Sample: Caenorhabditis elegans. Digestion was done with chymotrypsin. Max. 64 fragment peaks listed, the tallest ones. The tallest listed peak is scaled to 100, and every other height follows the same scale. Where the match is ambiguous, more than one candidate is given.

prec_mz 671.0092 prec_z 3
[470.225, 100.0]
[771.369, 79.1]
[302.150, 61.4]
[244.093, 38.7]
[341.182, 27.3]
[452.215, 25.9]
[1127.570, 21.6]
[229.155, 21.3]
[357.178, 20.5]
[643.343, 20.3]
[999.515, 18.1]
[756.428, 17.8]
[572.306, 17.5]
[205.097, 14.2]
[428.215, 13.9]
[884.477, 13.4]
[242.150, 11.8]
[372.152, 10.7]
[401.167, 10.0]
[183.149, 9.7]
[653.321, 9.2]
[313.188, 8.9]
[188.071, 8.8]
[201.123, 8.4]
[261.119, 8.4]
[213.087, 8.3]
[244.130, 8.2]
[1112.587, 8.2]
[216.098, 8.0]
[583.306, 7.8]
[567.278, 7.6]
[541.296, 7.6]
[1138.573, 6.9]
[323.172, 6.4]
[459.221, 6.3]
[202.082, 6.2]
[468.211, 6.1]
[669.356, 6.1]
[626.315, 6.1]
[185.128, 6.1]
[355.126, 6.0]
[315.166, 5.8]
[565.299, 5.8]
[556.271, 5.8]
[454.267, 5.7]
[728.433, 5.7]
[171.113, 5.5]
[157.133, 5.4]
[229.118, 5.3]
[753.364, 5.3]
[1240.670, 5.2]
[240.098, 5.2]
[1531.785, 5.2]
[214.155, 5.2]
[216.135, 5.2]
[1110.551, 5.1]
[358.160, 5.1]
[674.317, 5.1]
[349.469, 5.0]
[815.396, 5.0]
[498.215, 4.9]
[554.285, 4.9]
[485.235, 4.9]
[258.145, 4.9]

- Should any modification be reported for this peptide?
  None to report.

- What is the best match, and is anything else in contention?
    SKDQLALQDQLPDKEPW: high, 99%

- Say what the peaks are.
  y1: 205.097
y2: 302.150
y5: 674.317
y6: 771.369
b2: 216.135
b4: 459.221
b5: 572.306
b6: 643.343
b7: 756.428
b8: 884.477
b9: 999.515
b10: 1127.570
b11: 1240.670
b12 2+: 669.356
y6-H2O: 753.364
b6-NH3: 626.315
b10-NH3: 1110.551
a7: 728.433
int. QLA: 313.188
int. PDK: 341.182
int. DQL: 357.178
int. QDQ: 372.152
int. DQLA: 428.215
int. LPDK: 454.267
int. PDKE: 470.225
int. LQDQ: 485.235
int. PDKEP: 567.278

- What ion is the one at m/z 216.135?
  m/z 216.135: b2, the first 2 residues (SK), charge 1+.